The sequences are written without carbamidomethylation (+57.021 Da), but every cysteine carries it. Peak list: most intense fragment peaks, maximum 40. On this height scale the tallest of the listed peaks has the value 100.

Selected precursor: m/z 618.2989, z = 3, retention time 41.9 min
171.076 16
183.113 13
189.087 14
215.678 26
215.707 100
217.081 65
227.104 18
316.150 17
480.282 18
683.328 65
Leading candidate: TDVTAPEEDKTADVSFK, 90%
Modified residues: none
Elemental formula: C79H125N19O32
Calculated mass: 1851.8738 Da
Precursor mass error: +0.6 ppm
Share of listed intensity explained: 56%
From protein: Putative ptsG protein (Q9ZAT4)
Position in protein: 279-295
Organism: Streptococcus mutans
Neutral mass: 1851.875 Da
Peak assignments:
189.087: a2
217.081: b2
227.104: internal PE
316.150: b3
480.282: y4
683.328: y12++

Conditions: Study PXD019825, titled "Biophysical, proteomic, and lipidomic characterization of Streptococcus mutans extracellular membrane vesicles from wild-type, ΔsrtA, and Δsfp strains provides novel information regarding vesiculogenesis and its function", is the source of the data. The sample comes from Streptococcus mutans serotype C. Recorded for this sample: material: cytoplasmic membrane; medium: Terleckyj defined medium; genotype: sfp deletion. Digested with trypsin. The measurements were made on Q Exactive HF.